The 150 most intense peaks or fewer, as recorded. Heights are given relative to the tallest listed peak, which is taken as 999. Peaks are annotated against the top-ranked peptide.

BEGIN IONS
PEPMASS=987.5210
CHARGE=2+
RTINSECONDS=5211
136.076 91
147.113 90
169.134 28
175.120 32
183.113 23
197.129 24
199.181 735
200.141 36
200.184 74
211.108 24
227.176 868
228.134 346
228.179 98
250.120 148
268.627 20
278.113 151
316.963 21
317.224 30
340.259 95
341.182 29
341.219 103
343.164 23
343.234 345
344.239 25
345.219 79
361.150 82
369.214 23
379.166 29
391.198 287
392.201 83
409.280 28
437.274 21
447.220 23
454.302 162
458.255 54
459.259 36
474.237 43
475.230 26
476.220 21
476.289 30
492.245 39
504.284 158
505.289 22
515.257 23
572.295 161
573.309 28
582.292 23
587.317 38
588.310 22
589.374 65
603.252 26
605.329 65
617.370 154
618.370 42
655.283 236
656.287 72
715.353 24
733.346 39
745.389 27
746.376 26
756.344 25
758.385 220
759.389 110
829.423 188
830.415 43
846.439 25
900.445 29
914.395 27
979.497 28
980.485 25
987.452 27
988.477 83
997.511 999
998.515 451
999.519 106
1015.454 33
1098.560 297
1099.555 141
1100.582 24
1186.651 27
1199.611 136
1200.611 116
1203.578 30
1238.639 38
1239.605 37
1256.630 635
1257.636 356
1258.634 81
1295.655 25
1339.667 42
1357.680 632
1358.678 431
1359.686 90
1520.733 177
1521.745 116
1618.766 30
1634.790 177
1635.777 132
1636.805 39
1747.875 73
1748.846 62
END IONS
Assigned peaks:
- Y immonium, 136.076
- y1, 147.113
- PV-28 internal, 169.134
- PV internal, 197.129
- a2, 199.181
- IN-28 internal, 200.141
- a2 M+1, 200.184
- b2, 227.176
- IN internal, 228.134
- b2 M+1, 228.179
- NY-28 internal, 250.120
- NY internal, 278.113
- b3, 340.259
- TPAA internal, 341.182
- IIN internal, 341.219
- y3, 343.234
- y3 M+1, 344.239
- INY internal, 391.198
- INY internal M+1, 392.201
- b4-17, 437.274
- b4, 454.302
- y4, 458.255
- INYT internal, 492.245
- IINY internal, 504.284
- IINY internal M+1, 505.289
- a5, 589.374
- b5, 617.370
- b5 M+1, 618.370
- PAAWND internal, 655.283
- PAAWND internal M+1, 656.287
- y6, 758.385
- y6 M+1, 759.389
- y7, 829.423
- y8, 900.445
- y9-18, 979.497
- y9-17, 980.485
- y9, 997.511
- y9 M+1, 998.515
- y9 M+2, 999.519
- y10, 1098.560
- y10 M+1, 1099.555
- y11, 1199.611
- y11 M+1, 1200.611
- y12-17, 1239.605
- y12, 1256.630
- y12 M+1, 1257.636
- y12 M+2, 1258.634
- y13-18, 1339.667
- y13, 1357.680
- y13 M+1, 1358.678
- y13 M+2, 1359.686
- y14, 1520.733
- y14 M+1, 1521.745
- y15, 1634.790
- y16, 1747.875
Match: LIINYTGTTPAAWNDPVK
Match probability: 0.99
Error: +0.8 ppm
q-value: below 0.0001
Stretches of unproven order: W13-N14, P16-V17

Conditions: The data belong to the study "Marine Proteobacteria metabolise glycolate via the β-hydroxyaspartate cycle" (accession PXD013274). The biological material was derived from Paracoccus denitrificans PD1222. Experimental condition: strain: PD1222; material: cells; time: mid-exponential phase; extract: SDS lysate, tryptic peptides (SP3). Enzymatic digestion was performed using trypsin. Mass spectrometer: Q Exactive.